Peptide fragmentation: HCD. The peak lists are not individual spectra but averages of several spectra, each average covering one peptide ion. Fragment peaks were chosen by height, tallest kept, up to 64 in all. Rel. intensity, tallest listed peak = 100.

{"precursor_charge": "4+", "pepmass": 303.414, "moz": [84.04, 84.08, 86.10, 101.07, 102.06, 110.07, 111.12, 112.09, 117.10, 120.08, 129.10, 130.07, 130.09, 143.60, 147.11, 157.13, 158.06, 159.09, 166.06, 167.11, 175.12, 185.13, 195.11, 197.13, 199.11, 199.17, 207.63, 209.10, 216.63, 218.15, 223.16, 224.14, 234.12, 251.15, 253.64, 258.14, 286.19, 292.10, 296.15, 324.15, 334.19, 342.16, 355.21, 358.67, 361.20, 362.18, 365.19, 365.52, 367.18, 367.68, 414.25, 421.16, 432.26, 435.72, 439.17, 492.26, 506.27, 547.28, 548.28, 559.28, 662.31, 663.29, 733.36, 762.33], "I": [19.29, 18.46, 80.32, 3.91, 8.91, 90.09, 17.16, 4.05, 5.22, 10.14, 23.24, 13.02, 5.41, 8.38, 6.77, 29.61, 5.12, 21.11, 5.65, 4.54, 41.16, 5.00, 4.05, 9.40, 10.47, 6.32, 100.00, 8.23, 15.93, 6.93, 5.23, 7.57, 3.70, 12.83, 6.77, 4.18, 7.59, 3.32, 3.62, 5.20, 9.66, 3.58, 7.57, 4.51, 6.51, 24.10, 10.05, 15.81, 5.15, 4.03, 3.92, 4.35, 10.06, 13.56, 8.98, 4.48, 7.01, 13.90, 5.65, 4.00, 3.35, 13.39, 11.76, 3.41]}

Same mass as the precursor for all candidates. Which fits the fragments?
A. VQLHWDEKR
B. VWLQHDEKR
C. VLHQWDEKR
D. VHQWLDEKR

VQLHWDEKR, option A. Looking at matched b and y ions, we get 8 for A, 4 for B, 6 for C and 5 for D.

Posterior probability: 99%
Ion assignments: 84.04 (imm. E-H2O), 84.08 (imm. K-NH3), 86.10 (imm. L/I), 101.07 (imm. Q), 102.06 (imm. E), 110.07 (imm. H), 112.09 (imm. R-NH3), 143.60 (y2-NH3^2), 159.09 (imm. W), 175.12 (y1), 207.63 (y3-H2O^2), 216.63 (y3^2), 223.16 (internal LH-CO), 251.15 (internal LH), 258.14 (internal EK), 286.19 (y2-NH3), 296.15 (internal HW-CO), 324.15 (internal HW), 358.67 (y5-NH3^2), 367.18 (y5^2), 367.68 (y5^2 iso1), 414.25 (y3-H2O), 432.26 (y3), 435.72 (y6^2), 439.17 (internal HWD), 492.26 (y7^2), 547.28 (y4), 548.28 (y4 iso1), 733.36 (y5)